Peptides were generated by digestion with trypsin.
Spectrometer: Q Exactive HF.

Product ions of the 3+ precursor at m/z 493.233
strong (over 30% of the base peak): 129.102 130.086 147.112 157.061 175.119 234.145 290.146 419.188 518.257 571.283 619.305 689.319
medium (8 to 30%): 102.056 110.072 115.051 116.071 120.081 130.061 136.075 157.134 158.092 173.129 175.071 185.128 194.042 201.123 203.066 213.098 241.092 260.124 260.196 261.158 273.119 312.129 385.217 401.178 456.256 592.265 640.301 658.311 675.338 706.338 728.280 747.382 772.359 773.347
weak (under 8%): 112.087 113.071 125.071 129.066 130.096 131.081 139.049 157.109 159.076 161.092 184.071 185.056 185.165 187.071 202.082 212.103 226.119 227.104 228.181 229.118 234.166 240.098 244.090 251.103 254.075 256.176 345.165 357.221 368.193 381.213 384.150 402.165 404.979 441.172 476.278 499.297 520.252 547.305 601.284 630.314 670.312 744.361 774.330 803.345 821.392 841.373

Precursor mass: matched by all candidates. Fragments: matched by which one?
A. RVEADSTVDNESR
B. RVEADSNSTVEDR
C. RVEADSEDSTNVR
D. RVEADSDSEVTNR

B, that is, RVEADSNSTVEDR.

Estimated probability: 0.99
Fragment ions: 175.12 (y1) | 290.15 (y2) | 419.19 (y3) | 518.26 (y4) | 619.31 (y5) | 706.34 (y6) | 256.18 (b2) | 385.22 (b3) | 456.26 (b4) | 571.28 (b5) | 658.31 (b6) | 772.36 (b7) | 157.11 (y1-H2O) | 158.09 (y1-NH3) | 273.12 (y2-NH3) | 401.18 (y3-H2O) | 402.17 (y3-NH3) | 803.35 (y7-NH3) | 120.08 (b2-NH3^2+) | 368.19 (b3-NH3) | 640.30 (b6-H2O) | 841.37 (b8-H2O) | 228.18 (a2) | 357.22 (a3) | 744.36 (a7) | 159.08 (int AD-CO) | 173.13 (int TV-CO) | 175.07 (int DS-CO) | 184.07 (int SN-H2O) | 185.06 (int DS-H2O) | 187.07 (int AD) | 201.12 (int TV) | 202.08 (int SN) | 203.07 (int DS) | 229.12 (int VE) | 102.06 (E immonium) | 112.09 (R-NH3 immonium)